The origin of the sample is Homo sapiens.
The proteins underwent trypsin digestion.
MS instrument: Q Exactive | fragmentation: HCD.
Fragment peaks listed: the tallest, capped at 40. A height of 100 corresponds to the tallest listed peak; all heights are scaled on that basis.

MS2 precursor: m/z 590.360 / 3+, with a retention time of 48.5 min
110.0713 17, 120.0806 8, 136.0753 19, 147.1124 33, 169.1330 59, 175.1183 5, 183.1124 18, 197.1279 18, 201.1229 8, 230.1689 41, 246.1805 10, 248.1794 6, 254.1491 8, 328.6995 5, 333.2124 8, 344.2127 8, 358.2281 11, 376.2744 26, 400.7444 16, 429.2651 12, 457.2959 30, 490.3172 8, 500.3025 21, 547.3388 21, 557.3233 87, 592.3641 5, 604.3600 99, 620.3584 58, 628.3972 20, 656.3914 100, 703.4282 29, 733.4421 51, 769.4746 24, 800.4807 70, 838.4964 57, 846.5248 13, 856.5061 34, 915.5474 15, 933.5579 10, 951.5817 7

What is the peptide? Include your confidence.
(tmt)-QAAGVISLPVGGNK(tmt)
Estimated confidence: almost certain

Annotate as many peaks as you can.
169.1330 (internal PV-CO) | 183.1124 (internal IS-H2O) | 197.1279 (internal PV) | 201.1229 (internal IS) | 230.1689 (whole tag) | 254.1491 (internal PVG) | 358.2281 (b1+) | 376.2744 (y1+) | 400.7444 (y6++) | 429.2651 (b2+) | 490.3172 (y2+) | 500.3025 (b3+) | 547.3388 (y3+) | 557.3233 (b4+) | 604.3600 (y4+) | 628.3972 (a5+) | 656.3914 (b5+) | 703.4282 (y5+) | 769.4746 (b6+) | 800.4807 (y6+) | 838.4964 (b7-H2O+) | 856.5061 (b7+) | 951.5817 (b8-H2O+)

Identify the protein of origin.
RNA-binding protein 15 (RBM15, Q96T37), residues 899 to 912.

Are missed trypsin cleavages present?
None were missed.